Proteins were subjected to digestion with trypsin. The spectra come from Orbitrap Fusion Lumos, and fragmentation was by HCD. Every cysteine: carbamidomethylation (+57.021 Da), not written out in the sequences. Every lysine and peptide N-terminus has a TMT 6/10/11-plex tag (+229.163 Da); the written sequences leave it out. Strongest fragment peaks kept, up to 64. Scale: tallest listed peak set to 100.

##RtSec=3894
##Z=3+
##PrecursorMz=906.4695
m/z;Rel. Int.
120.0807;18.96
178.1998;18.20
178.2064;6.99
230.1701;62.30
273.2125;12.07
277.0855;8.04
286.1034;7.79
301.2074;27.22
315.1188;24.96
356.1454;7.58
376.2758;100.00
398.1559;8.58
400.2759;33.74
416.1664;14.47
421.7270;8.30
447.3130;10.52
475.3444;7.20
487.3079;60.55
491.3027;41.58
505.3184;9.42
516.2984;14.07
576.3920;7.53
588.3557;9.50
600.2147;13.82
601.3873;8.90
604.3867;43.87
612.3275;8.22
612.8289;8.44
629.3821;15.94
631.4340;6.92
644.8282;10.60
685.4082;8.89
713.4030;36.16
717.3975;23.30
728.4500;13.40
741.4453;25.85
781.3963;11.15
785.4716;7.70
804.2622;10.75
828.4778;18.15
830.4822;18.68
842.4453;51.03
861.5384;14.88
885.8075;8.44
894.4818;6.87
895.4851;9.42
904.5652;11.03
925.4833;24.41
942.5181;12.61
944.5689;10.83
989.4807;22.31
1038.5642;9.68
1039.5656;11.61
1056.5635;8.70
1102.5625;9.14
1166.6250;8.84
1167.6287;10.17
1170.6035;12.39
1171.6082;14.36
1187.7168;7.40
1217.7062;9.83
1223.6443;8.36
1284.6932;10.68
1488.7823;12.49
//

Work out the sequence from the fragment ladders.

Taking the precursor at m/z 906.4695 with its charge of 3+, we get a neutral mass of 2716.387 Da.

From the C-terminus, the y series, with water plus one proton (19.018) as its origin:
y1 376.2758: +357.2580 = K(+229.16)
y2 491.3027: +115.0269 = D
y3 604.3867: +113.0840 = L/I
y4 741.4453: +137.0586 = H
y5 828.4778: +87.0325 = S
y6 942.5181: +114.0403 = N
y7 1056.5635: +114.0454 = N
y8 1170.6035: +114.0400 = N
MH+ minus the last y ion: 1546.79 = a stretch that the mass alone does not identify

Stepping through the b ions from the N-terminus, beginning from a proton (1.007):
b1 301.2074: +300.2001 = A with the terminal +229.16
b2 400.2759: +99.0685 = V
b3 487.3079: +87.0320 = S
b5 713.4030: +226.0951 = a gap consistent with E + P
b6 842.4453: +129.0423 = E
b7 989.4807: +147.0354 = M(+15.99)
b8 1102.5625: +113.0818 = L/I

Given the precursor mass, the b ion at 1102.5625 and the y ion at 1170.6035 break bonds that are 445.24 apart: a stretch that the mass alone does not identify

What the steps support is AVS[gap 226.0951]EM[Oxidation]L[gap 445.24]NNNSHLDK; they leave the rest open. Leu and Ile weigh the same, so both are written L.

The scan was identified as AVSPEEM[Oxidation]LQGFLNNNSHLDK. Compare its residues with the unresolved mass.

PE accounts for the 226.0951 gap (calc. 226.095).
QGFL accounts for the 445.24 gap (calc. 445.233).
Peptide mass: 2716.390 Da (calculated).

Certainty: 0.99
Interpreted peaks:
376.2758,y1
491.3027,y2
604.3867,y3
741.4453,y4
828.4778,y5
942.5181,y6
1056.5635,y7
1170.6035,y8
301.2074,b1
400.2759,b2
487.3079,b3
713.4030,b5
842.4453,b6
989.4807,b7
1102.5625,b8
925.4833,b7-CH4SO
1038.5642,b8-CH4SO
1166.6250,b9-CH4SO
1223.6443,b10-CH4SO
273.2125,a1
685.4082,a5
277.0855,internal EM[Oxidation]
356.1454,internal PEE
120.0807,imm(F)
230.1701,tag ion
1039.5656,b8-CH4SO iso1
1167.6287,b9-CH4SO iso1
1171.6082,y8 iso1